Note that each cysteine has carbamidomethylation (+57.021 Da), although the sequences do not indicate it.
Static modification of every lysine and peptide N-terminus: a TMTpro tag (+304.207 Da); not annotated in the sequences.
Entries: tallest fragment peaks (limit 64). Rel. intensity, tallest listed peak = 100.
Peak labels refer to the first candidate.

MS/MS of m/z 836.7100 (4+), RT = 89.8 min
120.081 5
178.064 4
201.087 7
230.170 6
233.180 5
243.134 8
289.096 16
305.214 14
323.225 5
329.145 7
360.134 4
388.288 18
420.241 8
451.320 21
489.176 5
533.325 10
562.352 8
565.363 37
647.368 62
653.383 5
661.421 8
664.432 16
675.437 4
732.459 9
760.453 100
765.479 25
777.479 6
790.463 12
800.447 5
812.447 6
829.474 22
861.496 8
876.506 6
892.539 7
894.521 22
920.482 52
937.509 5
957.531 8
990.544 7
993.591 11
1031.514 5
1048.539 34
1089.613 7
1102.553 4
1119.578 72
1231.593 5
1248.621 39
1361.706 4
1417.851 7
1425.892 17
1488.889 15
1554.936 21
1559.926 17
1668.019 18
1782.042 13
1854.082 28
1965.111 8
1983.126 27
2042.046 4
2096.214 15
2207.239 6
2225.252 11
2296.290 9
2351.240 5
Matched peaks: 451.320: y1 | 565.363: y2 | 664.432: y3 | 765.479: y4 | 894.521: y5 | 993.591: y6 | 1425.892: y7 | 1554.936: y8 | 1668.019: y9 | 1854.082: y11 | 1983.126: y12 | 2096.214: y13 | 2225.252: y14 | 2296.290: y15 | 420.241: b1 | 533.325: b2 | 647.368: b3 | 760.453: b4 | 920.482: b5 | 1048.539: b6 | 1119.578: b7 | 1248.621: b8 | 1361.706: b9 | 2351.240: b15 | 876.506: y5-H2O | 1965.111: y12-H2O | 2207.239: y14-H2O | 1031.514: b6-NH3 | 1102.553: b7-NH3 | 1231.593: b8-NH3 | 732.459: a4 | 201.087: internal AE | 243.134: internal EL | 289.096: internal CQ | 329.145: internal QAE | 360.134: internal CQA | 489.176: internal CQAE | 562.352: internal EK | 661.421: internal EKV | 675.437: internal LEK | 790.463: internal DLEK | 305.214: whole tag
Potential peptides:
1. DLNLCQAELEADLEKVETVNK, very high, 99%
Modified residues: only the fixed ones
Chemical formula: C126[13C]21H246N30[15N]6O48S
Backbone bonds with an ion: 19 of 20
Source protein: Sorbin and SH3 domain containing 1 (Sorbs1, A0ABK0LDC1)
Protein's organism: Rattus norvegicus
Precursor neutral mass: 3342.811 Da
Residues the ladder does not order: A11-D12

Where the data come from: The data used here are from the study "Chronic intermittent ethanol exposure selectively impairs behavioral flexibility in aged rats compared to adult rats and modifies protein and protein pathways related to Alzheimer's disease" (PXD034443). The sample was sourced from Rattus norvegicus. Conditions of this sample: material: hippocampus; time: aged (70 weeks old at start); tmt mix: ethanol gavage and water gavage rats; fraction: 19. The protease used was trypsin. Spectra from Q Exactive HF.